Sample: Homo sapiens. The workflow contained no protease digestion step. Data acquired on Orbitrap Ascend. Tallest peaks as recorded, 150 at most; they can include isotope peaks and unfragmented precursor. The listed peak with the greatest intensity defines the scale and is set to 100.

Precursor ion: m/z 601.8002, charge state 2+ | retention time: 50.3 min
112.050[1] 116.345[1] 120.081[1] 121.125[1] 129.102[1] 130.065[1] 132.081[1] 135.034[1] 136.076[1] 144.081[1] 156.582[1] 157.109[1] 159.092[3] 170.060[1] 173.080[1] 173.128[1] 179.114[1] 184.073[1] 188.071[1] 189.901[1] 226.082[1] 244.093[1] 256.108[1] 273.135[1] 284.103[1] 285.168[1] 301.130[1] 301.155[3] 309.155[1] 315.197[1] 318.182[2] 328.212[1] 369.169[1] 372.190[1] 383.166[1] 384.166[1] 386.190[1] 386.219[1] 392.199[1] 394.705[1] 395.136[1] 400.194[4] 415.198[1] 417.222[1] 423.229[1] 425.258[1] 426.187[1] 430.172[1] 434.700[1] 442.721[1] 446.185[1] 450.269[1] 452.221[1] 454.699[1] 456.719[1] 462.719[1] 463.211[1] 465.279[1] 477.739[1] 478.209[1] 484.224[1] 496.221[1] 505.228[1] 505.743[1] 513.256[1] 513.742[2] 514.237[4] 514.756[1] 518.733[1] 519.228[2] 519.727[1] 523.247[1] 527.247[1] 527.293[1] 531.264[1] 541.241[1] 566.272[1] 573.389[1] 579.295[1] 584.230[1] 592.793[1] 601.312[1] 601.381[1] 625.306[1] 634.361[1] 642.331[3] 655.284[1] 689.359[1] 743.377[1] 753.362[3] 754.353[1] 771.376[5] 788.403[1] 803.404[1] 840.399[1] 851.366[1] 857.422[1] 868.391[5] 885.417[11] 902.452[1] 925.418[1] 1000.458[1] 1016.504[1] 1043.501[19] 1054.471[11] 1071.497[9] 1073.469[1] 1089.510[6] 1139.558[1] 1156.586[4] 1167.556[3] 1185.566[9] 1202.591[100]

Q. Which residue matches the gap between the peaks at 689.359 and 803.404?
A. Between the peaks lies a gap of 114.045, matching asparagine (N), for which the residue mass is 114.043.

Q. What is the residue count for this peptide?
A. The peptide has 9 residues.

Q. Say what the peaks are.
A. 1202.591: precursor | 1043.501: a8 | 885.417: b7 | 1054.471: b8-17 | 1071.497: b8 | 771.376: b6 | 868.391: b7-17 | 514.237: b4 | 400.194: b3 | 159.092: imm(W) | 642.331: b5 | 753.362: b6-18 | 318.182: y2 | 527.247: b8-18^2 | 592.793: precursor-18^2 | 434.700: b7-17^2 | 803.404: y6 | 285.168: b2 | 743.377: a6 | 625.306: b5-17 | 857.422: a7 | 496.221: b4-18 | 386.190: b6^2 | 415.198: y3-17 | 372.190: internal NKE | 754.353: b6-17 | 383.166: b3-17 | 430.172: internal ENW | 689.359: y5 | 384.166: b3-17+i

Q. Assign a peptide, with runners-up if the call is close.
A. RQDNKENWL [99%]

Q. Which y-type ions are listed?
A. y2, y5 and y6.